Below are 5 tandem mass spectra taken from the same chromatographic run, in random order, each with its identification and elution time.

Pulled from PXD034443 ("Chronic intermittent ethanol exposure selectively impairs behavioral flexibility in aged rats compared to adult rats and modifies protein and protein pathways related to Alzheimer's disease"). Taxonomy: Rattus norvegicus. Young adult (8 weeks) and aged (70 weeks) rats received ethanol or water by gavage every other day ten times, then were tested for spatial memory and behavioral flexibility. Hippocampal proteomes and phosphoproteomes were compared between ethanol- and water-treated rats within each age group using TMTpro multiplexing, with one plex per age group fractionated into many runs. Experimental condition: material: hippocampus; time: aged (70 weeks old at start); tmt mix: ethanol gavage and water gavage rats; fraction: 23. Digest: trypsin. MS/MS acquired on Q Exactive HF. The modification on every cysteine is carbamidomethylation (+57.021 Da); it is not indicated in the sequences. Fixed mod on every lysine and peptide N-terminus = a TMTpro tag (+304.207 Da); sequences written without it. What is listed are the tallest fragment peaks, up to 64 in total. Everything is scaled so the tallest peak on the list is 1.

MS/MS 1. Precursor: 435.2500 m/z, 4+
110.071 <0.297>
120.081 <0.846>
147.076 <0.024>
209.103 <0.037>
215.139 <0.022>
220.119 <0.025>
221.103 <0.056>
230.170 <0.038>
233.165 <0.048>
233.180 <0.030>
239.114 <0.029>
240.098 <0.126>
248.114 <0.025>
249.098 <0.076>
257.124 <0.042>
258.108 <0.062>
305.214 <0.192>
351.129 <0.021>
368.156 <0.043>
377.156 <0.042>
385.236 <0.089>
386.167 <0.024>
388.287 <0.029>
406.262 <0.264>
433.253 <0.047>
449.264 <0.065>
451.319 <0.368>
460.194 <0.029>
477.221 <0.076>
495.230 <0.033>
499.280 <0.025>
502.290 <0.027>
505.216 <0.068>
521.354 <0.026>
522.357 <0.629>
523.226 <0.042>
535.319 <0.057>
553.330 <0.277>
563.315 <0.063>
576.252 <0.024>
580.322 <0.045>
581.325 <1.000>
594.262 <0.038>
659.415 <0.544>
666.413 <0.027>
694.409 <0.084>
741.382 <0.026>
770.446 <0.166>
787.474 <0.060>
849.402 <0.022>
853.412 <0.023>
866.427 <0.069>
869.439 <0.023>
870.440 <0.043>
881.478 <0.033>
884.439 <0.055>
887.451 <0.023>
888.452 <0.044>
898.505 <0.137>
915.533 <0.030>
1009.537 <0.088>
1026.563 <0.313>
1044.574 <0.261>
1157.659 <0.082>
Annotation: 110.071 Imm-H; 120.081 Imm-F; 209.103 int. HA; 240.098 int. EQ-H2O; 257.124 int. QQ; 258.108 int. EQ; 305.214 intact tag; 368.156 int. EQQ-H2O; 386.167 int. EQQ; 406.262 a1; 451.319 y1; 522.357 y2; 523.226 int. EQQH; 553.330 a2; 563.315 b2-H2O; 581.325 b2; 659.415 y3; 666.413 a3; 694.409 b3; 770.446 y4-NH3; 787.474 y4; 898.505 y5-NH3; 915.533 y5; 1026.563 y6-H2O; 1044.574 y6; 1157.659 y7
Assignment: EFIEQQHAK, near certain, 99%
RT: 37.2 min

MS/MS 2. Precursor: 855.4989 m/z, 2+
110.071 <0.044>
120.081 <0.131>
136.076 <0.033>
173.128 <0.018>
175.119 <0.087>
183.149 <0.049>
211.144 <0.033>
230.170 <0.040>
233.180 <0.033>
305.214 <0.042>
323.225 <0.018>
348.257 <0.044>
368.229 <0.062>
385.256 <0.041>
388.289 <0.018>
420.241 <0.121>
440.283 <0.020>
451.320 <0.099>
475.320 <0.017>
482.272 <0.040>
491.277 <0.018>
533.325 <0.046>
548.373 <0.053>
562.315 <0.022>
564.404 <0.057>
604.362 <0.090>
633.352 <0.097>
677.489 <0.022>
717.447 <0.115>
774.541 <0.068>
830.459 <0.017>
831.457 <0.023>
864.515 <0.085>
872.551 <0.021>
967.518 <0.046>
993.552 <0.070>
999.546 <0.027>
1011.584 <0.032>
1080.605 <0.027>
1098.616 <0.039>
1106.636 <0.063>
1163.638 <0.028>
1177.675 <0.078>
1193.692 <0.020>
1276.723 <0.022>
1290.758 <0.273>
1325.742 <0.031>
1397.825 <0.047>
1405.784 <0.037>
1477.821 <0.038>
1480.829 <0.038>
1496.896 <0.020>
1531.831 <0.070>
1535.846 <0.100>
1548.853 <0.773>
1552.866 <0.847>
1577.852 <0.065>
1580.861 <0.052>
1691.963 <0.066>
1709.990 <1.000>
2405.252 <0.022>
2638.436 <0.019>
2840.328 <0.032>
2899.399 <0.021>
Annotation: 120.081 Imm-F; 175.119 y1; 305.214 intact tag; 368.229 y3-NH3; 385.256 y3; 420.241 b1; 482.272 y4-NH3; 533.325 b2; 604.362 b3; 717.447 b4; 864.515 b5; 993.552 y8; 1011.584 b6; 1080.605 b7-H2O; 1098.616 b7; 1106.636 y9; 1177.675 y10; 1193.692 b8-H2O; 1290.758 y11; 1325.742 b9; 1709.990 precursor
Assignment: DLALFFSLNPIR, near certain, 99%
RT: 102.5 min

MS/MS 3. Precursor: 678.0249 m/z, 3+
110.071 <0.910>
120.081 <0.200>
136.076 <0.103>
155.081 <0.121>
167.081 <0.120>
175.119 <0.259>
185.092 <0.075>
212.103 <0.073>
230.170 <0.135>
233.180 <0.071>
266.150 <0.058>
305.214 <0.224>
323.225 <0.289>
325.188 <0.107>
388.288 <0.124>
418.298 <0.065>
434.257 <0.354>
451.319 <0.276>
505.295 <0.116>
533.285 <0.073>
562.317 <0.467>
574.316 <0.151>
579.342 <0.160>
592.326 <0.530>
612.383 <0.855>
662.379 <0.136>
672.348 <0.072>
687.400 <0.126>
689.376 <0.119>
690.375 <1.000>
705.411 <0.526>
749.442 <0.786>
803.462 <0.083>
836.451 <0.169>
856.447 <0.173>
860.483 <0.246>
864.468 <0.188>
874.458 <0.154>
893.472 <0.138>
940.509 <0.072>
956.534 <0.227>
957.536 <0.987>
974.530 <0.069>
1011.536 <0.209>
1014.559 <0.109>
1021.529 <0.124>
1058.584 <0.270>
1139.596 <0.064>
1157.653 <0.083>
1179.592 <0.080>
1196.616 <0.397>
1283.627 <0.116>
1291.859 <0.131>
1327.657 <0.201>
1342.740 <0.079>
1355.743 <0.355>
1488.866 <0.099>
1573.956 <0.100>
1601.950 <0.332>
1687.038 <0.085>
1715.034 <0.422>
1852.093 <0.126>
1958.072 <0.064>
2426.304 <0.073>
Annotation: 110.071 Imm-H; 120.081 Imm-F; 175.119 y1; 212.103 int. PN; 305.214 intact tag; 325.188 int. PNI; 434.257 b1; 505.295 b2; 574.316 b3-H2O; 592.326 b3; 612.383 y5; 672.348 precursor-NH3+++; 687.400 b4-H2O; 705.411 b4; 749.442 y6; 836.451 b5; 864.468 y7; 893.472 b6; 1011.536 y8; 1021.529 b7; 1139.596 y9; 1179.592 y10-NH3; 1196.616 y10; 1283.627 b9; 1327.657 y11
Assignment: EASIMGQFDHPNIIR, near certain, 99%
RT: 65.7 min

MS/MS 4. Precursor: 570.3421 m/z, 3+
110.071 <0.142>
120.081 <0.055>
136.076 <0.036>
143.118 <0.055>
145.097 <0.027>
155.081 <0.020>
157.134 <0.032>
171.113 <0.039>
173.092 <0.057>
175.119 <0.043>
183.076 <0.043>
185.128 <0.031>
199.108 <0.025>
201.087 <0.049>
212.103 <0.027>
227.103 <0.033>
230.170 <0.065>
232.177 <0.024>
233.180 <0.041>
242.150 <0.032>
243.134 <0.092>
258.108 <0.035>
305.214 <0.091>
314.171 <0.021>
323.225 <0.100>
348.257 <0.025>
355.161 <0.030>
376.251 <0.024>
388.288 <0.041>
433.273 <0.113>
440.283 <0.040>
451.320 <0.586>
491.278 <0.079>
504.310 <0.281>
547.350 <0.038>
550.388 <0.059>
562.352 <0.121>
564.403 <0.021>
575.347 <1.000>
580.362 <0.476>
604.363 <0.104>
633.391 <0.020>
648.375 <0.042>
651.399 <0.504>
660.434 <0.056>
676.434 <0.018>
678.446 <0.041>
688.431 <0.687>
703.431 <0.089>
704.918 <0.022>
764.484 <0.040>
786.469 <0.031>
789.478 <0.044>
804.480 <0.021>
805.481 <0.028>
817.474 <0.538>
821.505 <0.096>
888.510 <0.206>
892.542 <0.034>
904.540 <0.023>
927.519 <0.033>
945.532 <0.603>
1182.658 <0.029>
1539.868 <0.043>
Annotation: 143.118 int. GL-CO; 157.134 int. AL-CO; 171.113 int. GL; 173.092 int. EA-CO; 183.076 int. EA-H2O; 185.128 int. AL; 201.087 int. EA; 242.150 int. AGL; 243.134 int. LE; 258.108 int. EAG; 305.214 intact tag; 314.171 int. ALE; 433.273 b1; 451.320 y1; 504.310 b2; 547.350 a3; 562.352 y2-H2O; 575.347 b3; 580.362 y2; 633.391 y3-H2O; 651.399 y3; 660.434 a4; 688.431 b4; 764.484 y4; 789.478 a5; 804.480 y5-NH3; 817.474 b5; 821.505 y5; 888.510 b6; 892.542 y6; 927.519 b7-H2O; 945.532 b7
Assignment: QAALEAGLAEK, near certain, 99%
RT: 59.5 min

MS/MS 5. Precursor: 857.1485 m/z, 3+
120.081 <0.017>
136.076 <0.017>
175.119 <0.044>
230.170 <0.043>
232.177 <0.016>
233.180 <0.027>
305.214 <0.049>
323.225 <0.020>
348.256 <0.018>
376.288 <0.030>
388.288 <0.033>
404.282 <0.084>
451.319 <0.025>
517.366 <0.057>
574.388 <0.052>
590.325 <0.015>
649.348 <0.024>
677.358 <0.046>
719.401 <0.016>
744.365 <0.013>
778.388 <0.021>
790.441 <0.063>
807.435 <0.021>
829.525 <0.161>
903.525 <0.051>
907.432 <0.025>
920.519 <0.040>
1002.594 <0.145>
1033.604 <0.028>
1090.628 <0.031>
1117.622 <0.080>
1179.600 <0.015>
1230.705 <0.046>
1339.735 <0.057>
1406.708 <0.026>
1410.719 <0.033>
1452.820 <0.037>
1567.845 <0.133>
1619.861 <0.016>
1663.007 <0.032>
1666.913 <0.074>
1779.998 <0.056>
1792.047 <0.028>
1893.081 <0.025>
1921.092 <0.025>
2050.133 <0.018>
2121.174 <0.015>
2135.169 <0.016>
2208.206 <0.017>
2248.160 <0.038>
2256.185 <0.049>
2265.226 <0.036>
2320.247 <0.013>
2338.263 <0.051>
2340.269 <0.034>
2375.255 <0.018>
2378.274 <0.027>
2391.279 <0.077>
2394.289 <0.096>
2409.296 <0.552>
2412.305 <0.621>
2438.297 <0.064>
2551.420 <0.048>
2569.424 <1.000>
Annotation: 175.119 y1; 305.214 intact tag; 590.325 y5; 649.348 b4; 677.358 y6; 778.388 b5; 790.441 y7; 903.525 y8; 907.432 b6; 1002.594 y9; 1117.622 y10; 1230.705 y11; 1339.735 b7; 1452.820 b8; 1567.845 b9; 1663.007 y12; 1666.913 b10; 1779.998 b11; 1792.047 y13; 1893.081 b12; 1921.092 y14; 2050.133 y15; 2121.174 y16; 2208.206 y17; 2265.226 b16-NH3; 2378.274 b17-NH3; 2569.424 precursor
Assignment: GSAEEEKIDVILSSSQIR, near certain, 99%
RT: 78.0 min